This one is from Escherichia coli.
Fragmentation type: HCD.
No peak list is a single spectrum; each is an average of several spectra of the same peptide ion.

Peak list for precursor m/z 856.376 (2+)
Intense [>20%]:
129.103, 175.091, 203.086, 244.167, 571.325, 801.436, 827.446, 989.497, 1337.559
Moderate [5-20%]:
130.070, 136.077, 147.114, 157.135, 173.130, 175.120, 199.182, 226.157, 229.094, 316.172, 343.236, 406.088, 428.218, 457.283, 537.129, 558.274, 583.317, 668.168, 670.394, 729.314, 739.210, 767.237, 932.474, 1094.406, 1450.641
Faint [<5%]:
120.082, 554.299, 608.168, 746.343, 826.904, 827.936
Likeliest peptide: MAICGSC(cam)GMMVNNVPK
Chance of being right: 99%
Other contenders: none found
PTMs: carbamidomethylation on C7 | Intensity explained: 65% | Species: Escherichia coli | Residues whose order the peaks leave open: M1-A2, C4-C7
Explained peaks:
- y1-H2O, 129.10
- y1, 147.11
- a2, 175.09
- b2, 203.09
- y2-H2O, 226.16
- NN internal, 229.09
- y2, 244.17
- b3, 316.17
- y3, 343.24
- y4, 457.28
- y5-NH3, 554.30
- y5, 571.33
- y6, 670.39
- y14-H2O++, 746.34
- y7, 801.44
- y8, 932.47
- y9, 989.50